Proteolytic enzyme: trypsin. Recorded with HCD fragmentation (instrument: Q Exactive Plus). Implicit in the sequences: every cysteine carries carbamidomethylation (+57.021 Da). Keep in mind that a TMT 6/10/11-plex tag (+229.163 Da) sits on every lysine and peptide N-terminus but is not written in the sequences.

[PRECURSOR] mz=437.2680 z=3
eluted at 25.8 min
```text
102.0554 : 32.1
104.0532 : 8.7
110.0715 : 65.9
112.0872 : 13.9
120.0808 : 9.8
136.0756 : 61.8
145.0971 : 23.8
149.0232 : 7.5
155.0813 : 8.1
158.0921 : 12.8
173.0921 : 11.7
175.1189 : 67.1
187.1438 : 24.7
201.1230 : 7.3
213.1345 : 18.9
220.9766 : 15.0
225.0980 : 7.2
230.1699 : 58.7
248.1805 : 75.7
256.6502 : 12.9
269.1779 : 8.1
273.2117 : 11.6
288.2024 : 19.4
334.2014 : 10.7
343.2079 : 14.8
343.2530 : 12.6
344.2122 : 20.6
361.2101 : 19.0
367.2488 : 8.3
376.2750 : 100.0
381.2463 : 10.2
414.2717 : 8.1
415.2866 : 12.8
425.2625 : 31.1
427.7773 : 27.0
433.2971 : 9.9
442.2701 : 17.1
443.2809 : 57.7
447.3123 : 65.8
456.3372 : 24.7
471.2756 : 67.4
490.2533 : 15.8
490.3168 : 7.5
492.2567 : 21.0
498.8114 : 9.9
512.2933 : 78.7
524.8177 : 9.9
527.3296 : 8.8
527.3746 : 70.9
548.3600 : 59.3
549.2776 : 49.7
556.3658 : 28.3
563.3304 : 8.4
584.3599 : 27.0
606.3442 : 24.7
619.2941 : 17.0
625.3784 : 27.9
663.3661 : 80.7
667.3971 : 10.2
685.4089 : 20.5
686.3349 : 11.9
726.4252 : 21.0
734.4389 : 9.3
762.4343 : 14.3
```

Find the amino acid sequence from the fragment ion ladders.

Precursor at m/z 437.2680 and 3+, hence neutral mass 1308.782 Da.

y ladder (C-terminus first), start = water + proton (19.018):
y1 376.2750: +357.2572 = K(+229.16)
y2 447.3123: +71.0373 = A
y3 548.3600: +101.0477 = T
How far from the last y ion to MH+? 761.43 = a gap, left open

We read the b series from the N-terminus, starting from a proton (1.007):
b1 344.2122: +343.2049 = N with the terminal +229.16
b2 443.2809: +99.0687 = V
b3 606.3442: +163.0633 = Y
b4 663.3661: +57.0219 = G
b5 762.4343: +99.0682 = V
Delta (MH+ - H2O - last b): 529.34 = a gap, left open

The peptide comes out as NVYGVTAK, calculated mass 1308.781 Da.

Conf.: secure
Interpreted peaks:
ion	m/z
immonium Y	136.08
whole tag	230.17
b1	344.21
y1	376.28
a2	415.29
b2	443.28
y2	447.31
y3	548.36
b3	606.34
b4	663.37
a5	734.44
b5	762.43